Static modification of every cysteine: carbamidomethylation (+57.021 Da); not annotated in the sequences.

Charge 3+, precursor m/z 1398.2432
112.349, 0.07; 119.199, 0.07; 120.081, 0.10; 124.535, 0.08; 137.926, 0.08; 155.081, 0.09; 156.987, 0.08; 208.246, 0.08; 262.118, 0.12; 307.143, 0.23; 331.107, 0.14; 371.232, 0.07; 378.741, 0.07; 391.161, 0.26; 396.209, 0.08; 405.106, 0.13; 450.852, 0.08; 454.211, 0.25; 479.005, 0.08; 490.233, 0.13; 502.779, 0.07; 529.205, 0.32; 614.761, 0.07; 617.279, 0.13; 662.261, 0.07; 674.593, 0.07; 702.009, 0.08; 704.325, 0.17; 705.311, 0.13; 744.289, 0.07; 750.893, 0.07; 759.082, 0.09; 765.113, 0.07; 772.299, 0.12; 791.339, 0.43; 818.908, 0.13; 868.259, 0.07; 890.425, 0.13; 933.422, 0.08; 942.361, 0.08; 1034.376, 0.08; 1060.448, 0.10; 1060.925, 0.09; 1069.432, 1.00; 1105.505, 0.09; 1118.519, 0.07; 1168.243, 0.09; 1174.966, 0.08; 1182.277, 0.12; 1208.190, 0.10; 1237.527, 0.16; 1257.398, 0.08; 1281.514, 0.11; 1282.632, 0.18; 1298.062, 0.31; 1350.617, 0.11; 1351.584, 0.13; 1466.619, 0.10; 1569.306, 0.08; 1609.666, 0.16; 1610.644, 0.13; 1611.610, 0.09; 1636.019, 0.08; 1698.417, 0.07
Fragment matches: 307.143 (y2); 454.211 (y3); 617.279 (y4); 791.339 (y6); 890.425 (y7); 1105.505 (y9); 1609.666 (y14); 1069.432 (y19 2+); 262.118 (b2); 391.161 (b3); 490.233 (b4); 705.311 (b6); 1237.527 (b10); 1350.617 (b11); 1060.448 (y19-H2O 2+); 1060.925 (y19-NH3 2+); 155.081 (int. PG); 405.106 (int. CED); 529.205 (int. PGVCD); 120.081 (imm. F)
Assignment: FNEVSQKCEDIDECSTIPGVCDGGECTNTVSSYFCK
Probability correct: 0.90
Molecular formula: C171H262N46O67S5
Calculated monoisotopic mass: 4191.7112 Da
Error: -0.8 ppm
Share of listed intensity explained: 50%
Backbone bonds with an ion: 14 of 35
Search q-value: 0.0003
Source protein: Fibrillin-1 (Fbn1, Q61554)
Observed mass: 4191.708 Da
Residues the ladder does not order: F1-N2, S5-Q6, K7-D10, D12-I17, P18-D22, G23-T27, N28-T29, C35-K36

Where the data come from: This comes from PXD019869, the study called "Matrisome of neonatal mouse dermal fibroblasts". Sample organism: Mus musculus. Fibroblast-derived ECM decellularized (Triton X-100, ammonium hydroxide), solubilized in 8 M urea/DTT, deglycosylated, Lys-C/trypsin digested; nanoLC C18 120-min gradient, Orbitrap Velos Pro, data-dependent top-10 HCD. Conditions of this sample: material: extracellular matrix deposited by neonatal dermal fibroblasts; genotype: wild type; extract: decellularized matrix, urea solubilized, deglycosylated, Lys-C/trypsin digest. Enzymatic digestion was performed using trypsin. Acquisition was done on LTQ Orbitrap Velos.